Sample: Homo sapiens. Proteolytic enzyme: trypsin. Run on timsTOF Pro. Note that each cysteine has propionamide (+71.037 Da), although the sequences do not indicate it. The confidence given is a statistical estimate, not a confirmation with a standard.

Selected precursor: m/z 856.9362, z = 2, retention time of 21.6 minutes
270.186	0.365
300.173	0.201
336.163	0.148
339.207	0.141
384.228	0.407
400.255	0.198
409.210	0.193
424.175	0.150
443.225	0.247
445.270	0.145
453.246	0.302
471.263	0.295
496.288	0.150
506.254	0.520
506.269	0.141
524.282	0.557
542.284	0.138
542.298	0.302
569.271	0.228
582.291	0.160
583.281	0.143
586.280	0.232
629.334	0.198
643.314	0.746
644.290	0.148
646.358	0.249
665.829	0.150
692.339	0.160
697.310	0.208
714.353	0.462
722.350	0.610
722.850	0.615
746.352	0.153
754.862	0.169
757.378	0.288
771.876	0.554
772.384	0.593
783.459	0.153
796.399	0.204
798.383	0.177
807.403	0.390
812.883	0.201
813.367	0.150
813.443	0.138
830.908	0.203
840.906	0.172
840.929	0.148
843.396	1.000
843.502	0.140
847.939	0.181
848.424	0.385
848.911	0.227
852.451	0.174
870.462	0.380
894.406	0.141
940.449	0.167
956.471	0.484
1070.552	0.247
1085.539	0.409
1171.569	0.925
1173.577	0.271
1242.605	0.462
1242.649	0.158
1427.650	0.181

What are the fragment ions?
506.25 [y5] | 643.31 [y6 +H] | 714.35 [y7 +A] | 843.40 [y8 +E] | 956.47 [y9 +L] | 1171.57 [y11 +SQ] | 586.28 [y11^2+] | 1242.61 [y12 +A] | 722.35 [y14^2+ +NS] | 771.88 [y15^2+ +V] | 807.40 [y16^2+ +A] | 270.19 [b3 +VAV] | 384.23 [b4 +N] | 471.26 [b5 +S] | 542.30 [b6 +A] | 629.33 [b7 +S] | 757.38 [b8 +Q] | 870.46 [b9 +L] | 1070.55 [b11 +EA] | 798.38 [y16-H2O^2+] | 453.25 [b5-H2O] | 524.28 [b6-H2O] | 852.45 [b9-H2O] | 847.94 [parent-H2O^2+] | 848.42 [parent-NH3^2+] | 722.85 [y14^2+ 13C] | 772.38 [y15^2+ 13C]

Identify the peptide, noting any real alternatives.
VAVNSASQLEAHNSGTK
Chance of being right: 0.99
Could also be: n/a

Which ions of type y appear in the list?
y5, y6, y7, y8, y9, y11, y12, y14, y15 and y16.

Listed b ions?
b3, b4, b5, b6, b7, b8, b9 and b11.